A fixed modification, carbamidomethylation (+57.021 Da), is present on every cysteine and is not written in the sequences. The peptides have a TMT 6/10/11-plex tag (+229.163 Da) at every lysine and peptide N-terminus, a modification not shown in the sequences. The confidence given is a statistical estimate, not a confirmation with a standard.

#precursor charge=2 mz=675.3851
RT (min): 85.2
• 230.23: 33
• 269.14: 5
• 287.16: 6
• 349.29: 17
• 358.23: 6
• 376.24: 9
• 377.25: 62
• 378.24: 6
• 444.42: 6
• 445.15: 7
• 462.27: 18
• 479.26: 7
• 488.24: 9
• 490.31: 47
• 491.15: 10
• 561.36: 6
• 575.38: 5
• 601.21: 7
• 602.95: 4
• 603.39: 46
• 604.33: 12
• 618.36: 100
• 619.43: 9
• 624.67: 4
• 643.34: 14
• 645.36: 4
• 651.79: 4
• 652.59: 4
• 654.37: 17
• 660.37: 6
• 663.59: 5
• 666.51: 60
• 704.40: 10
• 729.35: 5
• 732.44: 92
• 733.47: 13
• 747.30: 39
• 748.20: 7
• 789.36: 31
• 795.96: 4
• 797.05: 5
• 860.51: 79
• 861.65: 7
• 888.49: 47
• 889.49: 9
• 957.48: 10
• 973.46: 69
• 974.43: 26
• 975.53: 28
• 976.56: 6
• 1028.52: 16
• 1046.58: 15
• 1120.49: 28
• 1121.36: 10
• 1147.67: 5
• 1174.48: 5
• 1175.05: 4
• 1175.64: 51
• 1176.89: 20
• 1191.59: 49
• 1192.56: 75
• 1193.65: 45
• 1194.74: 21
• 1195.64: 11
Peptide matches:
- FLLEGVSAER 0.99
Precursor mass error: +0.2 ppm | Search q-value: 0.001 | Neutral mass: 1348.756 Da
Peaks accounted for:
• 230.23: 33 <none>
• 269.14: 5 <none>
• 287.16: 6 <y2-NH3>
• 349.29: 17 <a1>
• 358.23: 6 <y3-NH3>
• 376.24: 9 <none>
• 377.25: 62 <b1>
• 378.24: 6 <b1+i>
• 444.42: 6 <none>
• 445.15: 7 <y4-NH3>
• 462.27: 18 <a2 or y4>
• 479.26: 7 <none>
• 488.24: 9 <none>
• 490.31: 47 <b2>
• 491.15: 10 <b2+i>
• 561.36: 6 <y5>
• 575.38: 5 <a3>
• 601.21: 7 <y6-NH3>
• 602.95: 4 <none>
• 603.39: 46 <b3>
• 604.33: 12 <b3+i>
• 618.36: 100 <y6>
• 619.43: 9 <y6+i>
• 624.67: 4 <none>
• 643.34: 14 <none>
• 645.36: 4 <none>
• 651.79: 4 <none>
• 652.59: 4 <none>
• 654.37: 17 <none>
• 660.37: 6 <none>
• 663.59: 5 <none>
• 666.51: 60 <p-H2O(2+)>
• 704.40: 10 <a4>
• 729.35: 5 <y7-H2O>
• 732.44: 92 <b4>
• 733.47: 13 <b4+i>
• 747.30: 39 <y7>
• 748.20: 7 <y7+i>
• 789.36: 31 <b5>
• 795.96: 4 <none>
• 797.05: 5 <none>
• 860.51: 79 <y8>
• 861.65: 7 <y8+i>
• 888.49: 47 <b6>
• 889.49: 9 <b6+i>
• 957.48: 10 <b7-H2O>
• 973.46: 69 <y9>
• 974.43: 26 <y9+i>
• 975.53: 28 <b7>
• 976.56: 6 <b7+i>
• 1028.52: 16 <b8-H2O>
• 1046.58: 15 <b8>
• 1120.49: 28 <none>
• 1121.36: 10 <none>
• 1147.67: 5 <a9>
• 1174.48: 5 <none>
• 1175.05: 4 <none>
• 1175.64: 51 <b9>
• 1176.89: 20 <none>
• 1191.59: 49 <none>
• 1192.56: 75 <none>
• 1193.65: 45 <none>
• 1194.74: 21 <none>
• 1195.64: 11 <none>

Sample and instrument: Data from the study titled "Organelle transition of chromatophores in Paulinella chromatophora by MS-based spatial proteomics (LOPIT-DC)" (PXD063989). Sample origin: Paulinella chromatophora. Sample details: material: cells; channels: 10 differential centrifugation fractions plus whole cell lysate. The peptides result from digestion with trypsin. Fragmentation: CID; instrument: Orbitrap Fusion Lumos. Expect fragment mass errors of up to 0.5 m/z.